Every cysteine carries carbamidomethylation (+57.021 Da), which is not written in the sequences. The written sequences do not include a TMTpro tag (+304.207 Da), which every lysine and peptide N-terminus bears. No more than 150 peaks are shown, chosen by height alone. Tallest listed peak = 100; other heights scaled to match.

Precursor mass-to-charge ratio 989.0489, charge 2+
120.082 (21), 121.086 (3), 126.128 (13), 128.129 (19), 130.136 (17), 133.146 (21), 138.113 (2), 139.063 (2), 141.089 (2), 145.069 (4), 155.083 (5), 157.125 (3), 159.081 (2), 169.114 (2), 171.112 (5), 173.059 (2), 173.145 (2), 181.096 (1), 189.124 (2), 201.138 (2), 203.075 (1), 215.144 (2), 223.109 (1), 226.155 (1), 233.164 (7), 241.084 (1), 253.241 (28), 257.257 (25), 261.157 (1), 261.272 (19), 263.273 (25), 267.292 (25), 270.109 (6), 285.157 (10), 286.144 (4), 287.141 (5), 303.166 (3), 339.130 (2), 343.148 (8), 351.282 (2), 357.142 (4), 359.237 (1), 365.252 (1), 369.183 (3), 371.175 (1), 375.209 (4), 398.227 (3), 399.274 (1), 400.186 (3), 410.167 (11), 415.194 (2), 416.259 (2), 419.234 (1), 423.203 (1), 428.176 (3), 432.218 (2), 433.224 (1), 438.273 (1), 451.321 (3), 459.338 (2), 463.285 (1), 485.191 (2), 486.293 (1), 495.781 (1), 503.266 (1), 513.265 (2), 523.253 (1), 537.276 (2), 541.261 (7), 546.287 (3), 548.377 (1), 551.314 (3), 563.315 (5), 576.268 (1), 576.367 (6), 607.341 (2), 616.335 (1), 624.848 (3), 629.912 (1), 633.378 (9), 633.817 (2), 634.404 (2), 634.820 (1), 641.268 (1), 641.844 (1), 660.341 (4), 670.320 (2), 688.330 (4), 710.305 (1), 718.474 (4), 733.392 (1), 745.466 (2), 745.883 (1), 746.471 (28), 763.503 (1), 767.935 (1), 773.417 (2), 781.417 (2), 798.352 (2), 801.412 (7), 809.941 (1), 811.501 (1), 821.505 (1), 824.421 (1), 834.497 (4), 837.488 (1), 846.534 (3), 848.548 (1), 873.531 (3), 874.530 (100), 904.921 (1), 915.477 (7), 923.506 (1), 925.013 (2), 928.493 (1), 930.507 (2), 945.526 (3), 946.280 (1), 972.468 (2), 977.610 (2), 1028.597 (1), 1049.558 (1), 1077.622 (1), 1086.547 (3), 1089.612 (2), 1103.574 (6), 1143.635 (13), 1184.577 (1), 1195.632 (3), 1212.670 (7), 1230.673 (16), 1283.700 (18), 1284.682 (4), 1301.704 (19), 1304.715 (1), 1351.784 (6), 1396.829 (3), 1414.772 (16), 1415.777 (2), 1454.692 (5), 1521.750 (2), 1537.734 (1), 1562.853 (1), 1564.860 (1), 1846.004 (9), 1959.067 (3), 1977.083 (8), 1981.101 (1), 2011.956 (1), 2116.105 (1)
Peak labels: y2 +GL at 189.124 | y3 +N at 303.166 | y5 +FI at 563.315 | y11 at 1103.574 | b2 +GT at 463.285 | b3 +I at 576.367 | b4 +G at 633.378 | b5 +L at 746.471 | b6 +Q at 874.530 | b8 +PG at 1028.597 | b9 +D at 1143.635 | b10 +S at 1230.673 | b11 +A at 1301.704 | b12 +L at 1414.772 | b16 at 1846.004 | y2-18 at 171.112 | y3-18 at 285.157 | y3-17 at 286.144 | y5-17 at 546.287 | y11-17 at 1086.547 | b10-18 at 1212.670 | b11-18 at 1283.700 | b11-17 at 1284.682 | a3 at 548.377 | a5 at 718.474 | a6 at 846.534 | prec at 1977.083 | internal-PG at 155.083 | internal-LF-28 at 233.164 | internal-LF at 261.157 | internal-PGD at 270.109 | internal-PGDS at 357.142 | internal-PGDSA at 428.176 | internal-PGDSAL at 541.261 | imm. F at 120.082 | reporter at 126.128 | reporter at 128.129 | reporter at 130.136 | reporter at 133.146 | imm. F 13C at 121.086 | b12 13C at 1415.777
Peptide: GTIGLQPGDSALFINGL
Confidence in the match: firm
Competing matches: none found
Monoisotopic mass: 1976.0903 Da
Explained intensity: 56%
Backbone bonds with an ion: 13 of 16
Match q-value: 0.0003
Measured neutral mass: 1976.083 Da
Order not fixed by the main ion series: G1-T2, P7-G8, F13-I14

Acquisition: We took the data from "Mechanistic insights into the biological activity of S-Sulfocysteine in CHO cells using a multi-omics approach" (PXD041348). Taxonomy: Cricetulus griseus. Conditions of this sample: run type: fraction series; strain: CHO-K1 GS; material: cells; extract: tryptic peptides, high pH reversed-phase fraction; fraction: fraction 3. Cleavage enzyme: trypsin. Mass spectrometer: timsTOF Pro.